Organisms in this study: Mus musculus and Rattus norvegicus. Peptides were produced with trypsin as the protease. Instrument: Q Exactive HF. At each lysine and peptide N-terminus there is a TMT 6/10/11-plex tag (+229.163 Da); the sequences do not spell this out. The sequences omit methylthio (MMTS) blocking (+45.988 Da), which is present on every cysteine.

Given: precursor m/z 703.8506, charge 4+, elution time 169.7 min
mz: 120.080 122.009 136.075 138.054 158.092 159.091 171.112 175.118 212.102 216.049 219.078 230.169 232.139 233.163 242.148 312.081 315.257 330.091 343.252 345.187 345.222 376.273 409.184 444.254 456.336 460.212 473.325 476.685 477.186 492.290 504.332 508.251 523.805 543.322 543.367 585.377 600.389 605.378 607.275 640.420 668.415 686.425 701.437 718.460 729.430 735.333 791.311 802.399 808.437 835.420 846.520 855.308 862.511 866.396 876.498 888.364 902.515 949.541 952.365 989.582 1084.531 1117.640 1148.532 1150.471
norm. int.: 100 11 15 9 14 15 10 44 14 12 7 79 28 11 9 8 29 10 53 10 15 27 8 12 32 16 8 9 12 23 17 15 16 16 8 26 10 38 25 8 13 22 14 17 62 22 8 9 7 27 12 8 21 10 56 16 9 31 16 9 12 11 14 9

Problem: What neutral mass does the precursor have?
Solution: 2811.373 Da, obtained as 4 × (m/z − 1.00728).

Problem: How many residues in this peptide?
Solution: 25 residues long.

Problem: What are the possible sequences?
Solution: LISGEFIGALAM(ox)SEPNAGSDVVSM(ox)R - confident

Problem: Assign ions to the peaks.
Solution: 120.080 (immonium F), 158.092 (y1-NH3), 175.118 (y1), 230.169 (intact tag), 242.148 (int IGA), 315.257 (a1), 343.252 (b1), 345.187 (y3-CH4SO), 409.184 (y3), 444.254 (y4-CH4SO), 456.336 (b2), 460.212 (y9-H2O++), 508.251 (y4), 543.322 (y5-CH4SO), 543.367 (b3), 600.389 (b4), 701.437 (a5), 729.430 (b5), 802.399 (y8-CH4SO), 866.396 (y8), 876.498 (b6), 989.582 (b7), 1084.531 (y11-CH4SO), 1117.640 (b9), 1148.532 (y11)

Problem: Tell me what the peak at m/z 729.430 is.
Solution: Peak at m/z 729.430, assigned b5: the first 5 residues (LISGE), charge 1+.

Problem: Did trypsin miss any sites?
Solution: Zero.

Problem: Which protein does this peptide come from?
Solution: Isovaleryl-CoA dehydrogenase, mitochondrial (Ivd, P12007, Rattus norvegicus), residues 154 to 178.

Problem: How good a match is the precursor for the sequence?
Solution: Taking 703.8569 as the calculated m/z, the error equals -9.0 ppm.